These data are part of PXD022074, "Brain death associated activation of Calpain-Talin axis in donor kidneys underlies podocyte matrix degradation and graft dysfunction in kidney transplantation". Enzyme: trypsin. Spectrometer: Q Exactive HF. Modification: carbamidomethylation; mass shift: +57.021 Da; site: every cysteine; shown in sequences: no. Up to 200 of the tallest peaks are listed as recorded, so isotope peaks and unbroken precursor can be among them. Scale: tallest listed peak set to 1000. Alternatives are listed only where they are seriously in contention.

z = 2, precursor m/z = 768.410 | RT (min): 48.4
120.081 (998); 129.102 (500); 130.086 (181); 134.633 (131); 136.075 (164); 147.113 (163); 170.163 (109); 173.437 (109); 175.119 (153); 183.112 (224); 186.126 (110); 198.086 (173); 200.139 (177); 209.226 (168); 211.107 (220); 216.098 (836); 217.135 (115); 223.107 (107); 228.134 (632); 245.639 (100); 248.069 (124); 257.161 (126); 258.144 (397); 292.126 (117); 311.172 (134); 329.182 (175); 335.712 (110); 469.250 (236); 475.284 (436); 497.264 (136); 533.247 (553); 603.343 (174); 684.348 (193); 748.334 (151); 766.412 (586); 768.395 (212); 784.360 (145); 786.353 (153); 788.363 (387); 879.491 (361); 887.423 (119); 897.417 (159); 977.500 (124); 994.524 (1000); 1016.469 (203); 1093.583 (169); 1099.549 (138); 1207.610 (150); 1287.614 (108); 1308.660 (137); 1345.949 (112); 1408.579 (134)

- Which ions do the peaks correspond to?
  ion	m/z
y1	147.11
y4	475.28
y5	603.34
y6	766.41
y7	879.49
y8	994.52
y9	1093.58
y10	1207.61
y11	1308.66
b2	228.13
b3	329.18
y1-H2O	129.10
y1-NH3	130.09
y2-H2O	257.16
y2-NH3	258.14
y8-NH3	977.50
b2-NH3	211.11
b3-H2O	311.17
a2	200.14
internal-NT-H2O	198.09
internal-NT	216.10
internal-YQ	292.13
Y immonium	136.08

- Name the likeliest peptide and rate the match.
  LNTNVDLYQSLQK, 0.99